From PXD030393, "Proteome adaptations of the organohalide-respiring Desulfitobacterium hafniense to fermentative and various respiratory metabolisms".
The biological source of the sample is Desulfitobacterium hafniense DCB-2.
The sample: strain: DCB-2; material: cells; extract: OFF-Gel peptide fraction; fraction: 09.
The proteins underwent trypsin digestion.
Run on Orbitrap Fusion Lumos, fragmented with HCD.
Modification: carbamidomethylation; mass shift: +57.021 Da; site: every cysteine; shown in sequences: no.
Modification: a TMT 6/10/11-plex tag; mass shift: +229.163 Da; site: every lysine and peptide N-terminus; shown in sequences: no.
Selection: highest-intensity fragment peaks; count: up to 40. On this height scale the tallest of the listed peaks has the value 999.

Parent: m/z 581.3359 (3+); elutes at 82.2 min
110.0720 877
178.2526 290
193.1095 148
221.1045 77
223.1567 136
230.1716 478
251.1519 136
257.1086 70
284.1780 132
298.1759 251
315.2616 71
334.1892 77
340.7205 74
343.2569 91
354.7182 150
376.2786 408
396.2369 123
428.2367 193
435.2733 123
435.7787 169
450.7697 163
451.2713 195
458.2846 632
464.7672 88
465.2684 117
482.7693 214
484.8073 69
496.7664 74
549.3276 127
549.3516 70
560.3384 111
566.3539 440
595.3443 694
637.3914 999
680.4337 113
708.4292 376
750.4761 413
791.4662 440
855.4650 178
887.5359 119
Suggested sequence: IDHLM[+15.9949]HLAW[+3.9949]K - fairly high
Mods: oxidation on M5 and oxidation to kynurenine on W9; Elemental formula: C74[13C]8H130N18[15N]2O19S; Calculated mass: 1740.9751 Da; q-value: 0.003; Taxon: Desulfitobacterium hafniense; Neutral mass: 1740.986 Da; Order taken from the database: none
Ions assigned: 376.2786 = y1; 566.3539 = y2; 637.3914 = y3; 750.4761 = y4; 887.5359 = y5; 343.2569 = b1; 458.2846 = b2; 595.3443 = b3; 298.1759 = b3++; 708.4292 = b4; 354.7182 = b4++; 855.4650 = b5; 428.2367 = b5++; 496.7664 = b6++; 549.3276 = y2-NH3; 791.4662 = b5-CH4SO; 315.2616 = a1; 680.4337 = a4; 223.1567 = int. HL-CO; 251.1519 = int. HL; 110.0720 = H immonium; 230.1716 = cleaved tag